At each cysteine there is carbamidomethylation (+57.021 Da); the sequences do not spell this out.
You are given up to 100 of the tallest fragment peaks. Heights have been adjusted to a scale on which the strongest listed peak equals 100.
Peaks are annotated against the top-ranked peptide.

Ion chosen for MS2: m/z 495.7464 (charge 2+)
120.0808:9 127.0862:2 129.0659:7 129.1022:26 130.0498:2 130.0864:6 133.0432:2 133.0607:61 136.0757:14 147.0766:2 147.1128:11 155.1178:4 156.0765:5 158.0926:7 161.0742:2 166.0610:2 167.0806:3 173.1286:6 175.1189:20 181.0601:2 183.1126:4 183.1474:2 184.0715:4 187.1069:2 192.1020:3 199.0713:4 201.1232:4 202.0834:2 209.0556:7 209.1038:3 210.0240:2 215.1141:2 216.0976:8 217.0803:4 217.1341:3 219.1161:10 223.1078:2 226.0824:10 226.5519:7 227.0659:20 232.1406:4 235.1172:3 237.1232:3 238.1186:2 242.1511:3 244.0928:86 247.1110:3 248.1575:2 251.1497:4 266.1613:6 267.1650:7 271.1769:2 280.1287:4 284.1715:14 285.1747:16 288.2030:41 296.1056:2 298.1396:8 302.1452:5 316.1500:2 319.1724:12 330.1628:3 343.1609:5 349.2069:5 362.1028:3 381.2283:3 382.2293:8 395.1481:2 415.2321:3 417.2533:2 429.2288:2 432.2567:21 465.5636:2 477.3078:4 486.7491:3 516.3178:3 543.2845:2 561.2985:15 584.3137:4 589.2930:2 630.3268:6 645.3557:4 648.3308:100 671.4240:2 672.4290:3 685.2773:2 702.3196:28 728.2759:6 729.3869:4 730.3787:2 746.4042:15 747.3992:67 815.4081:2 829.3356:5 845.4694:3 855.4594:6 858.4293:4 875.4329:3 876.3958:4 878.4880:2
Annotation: {"175.1189": "y1 +R", "232.1406": "y2 +G", "319.1724": "y3 +S", "432.2567": "y4 +L", "561.2985": "y5 +E", "648.3308": "y6 +S", "747.3992": "y7 +V", "244.0928": "b2 +DQ", "343.1609": "b3 +V", "158.0926": "y1-NH3", "215.1141": "y2-NH3", "302.1452": "y3-NH3", "415.2321": "y4-NH3", "543.2845": "y5-H2O", "630.3268": "y6-H2O", "729.3869": "y7-H2O", "730.3787": "y7-NH3", "858.4293": "y8-NH3", "429.2288": "y8-H2O²⁺", "226.0824": "b2-H2O", "227.0659": "b2-NH3", "216.0976": "a2", "173.1286": "int. LS-CO", "183.1126": "int. LS-H2O", "187.1069": "int. VS", "199.0713": "int. SE-H2O", "201.1232": "int. LS", "217.0803": "int. SE", "298.1396": "int. VSE-H2O", "316.1500": "int. VSE"}
Best candidate: DQVSELSGR 0.99
Modifications: none; Elemental formula: C39H67N13O17; Share of listed intensity explained: 50%; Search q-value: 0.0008; Protein match: Chemotaxis protein CheA (Ferpe_0477, H9UAS3); Species: Fervidobacterium pennivorans

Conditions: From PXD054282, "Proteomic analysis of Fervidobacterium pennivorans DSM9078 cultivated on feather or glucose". The specimen is from Fervidobacterium pennivorans DSM 9078. Experimental condition: strain: DSM 9078; genome: CP003260. Peptides were generated by digestion with trypsin. The measurements were made on Orbitrap Exploris 480.